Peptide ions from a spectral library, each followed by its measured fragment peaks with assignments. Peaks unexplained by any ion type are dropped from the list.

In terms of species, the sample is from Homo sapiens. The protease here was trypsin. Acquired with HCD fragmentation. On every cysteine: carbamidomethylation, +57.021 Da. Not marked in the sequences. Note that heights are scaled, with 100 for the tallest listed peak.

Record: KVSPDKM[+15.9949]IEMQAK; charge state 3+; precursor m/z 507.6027
129.103 100 y1-H2O
130.087 11 y1-NH3
147.114 18 y1
185.094 3 int. SP
211.146 6 b2-NH3
213.088 8 int. PD
218.151 13 y2
228.172 8 b2
298.179 3 b3-NH3
300.122 11 int. SPD
315.205 6 b3
329.184 3 y3-NH3
341.184 9 int. PDK
346.209 3 y3
401.712 8 b7^2
428.214 9 int. SPDK
433.710 6 y7^2
465.760 7 y8-CH4SO^2
477.251 19 y4
486.272 13 p-CH4SO^3
486.604 16 p-CH4SO^3 iso1
497.759 10 y8^2
501.927 23 p-NH3^3
527.285 10 b5
555.274 4 y9^2
571.800 22 y10-CH4SO^2
603.800 37 y10^2
606.296 34 y5
615.317 36 y11-CH4SO^2
643.321 7 b11-H2O^2
647.316 57 y11^2
652.320 3 b11^2
655.381 19 b6
664.849 12 y12-CH4SO^2
696.850 17 y12^2
719.382 29 y6
802.417 22 b7
1109.533 3 y9
ID confidence: 0.99

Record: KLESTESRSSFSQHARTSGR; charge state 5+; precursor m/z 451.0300
110.071 5 H immonium
120.081 27 F immonium
175.119 6 y1
215.140 9 int. LE-CO
231.098 5 int. TE
243.134 7 int. LE
262.144 10 y7^3
324.183 23 y6^2
392.712 65 y7^2
447.427 6 p-H2O^5
447.625 47 p-NH3^5
447.825 40 p-NH3^5 iso1
448.025 41 p-NH3^5 iso2
448.228 35 y8-NH3^2
456.743 20 y8^2
500.259 35 y9^2
521.930 48 y14^3
553.276 16 b10^2
559.273 6 b15^3
559.605 9 b15^3 iso1
564.940 34 y15^3
598.626 23 y16^3
598.958 28 y16^3 iso1
626.815 15 b11^2
627.638 100 y17^3
661.327 9 b12-H2O^2
670.651 42 y18^3
ID confidence: 0.99

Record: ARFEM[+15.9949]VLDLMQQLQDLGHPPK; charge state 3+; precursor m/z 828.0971
110.073 11 H immonium
120.082 8 F immonium
129.103 8 y1-H2O
130.088 5 y1-NH3
147.114 9 y1
226.157 8 y2-H2O
244.168 30 y2
257.127 6 int. QQ
260.108 7 int. MQ
323.211 8 y3-H2O
341.221 100 y3
357.179 5 int. LQD
504.260 8 b4
535.305 6 y5
648.390 12 y6
651.294 7 b5
750.360 13 b6
763.417 13 y7
863.452 6 b7
864.458 6 b7 iso1
874.452 12 y8-NH3
891.476 12 y8
914.479 13 b8-CH4SO
978.479 41 b8
1004.563 22 y9
1027.569 8 b9-CH4SO
1091.567 22 b9
1115.596 9 y10-NH3
1132.620 7 y10
1158.608 6 b10-CH4SO
1159.617 6 b10-CH4SO iso1
1222.607 13 b10
1350.669 6 b11
ID confidence: 0.99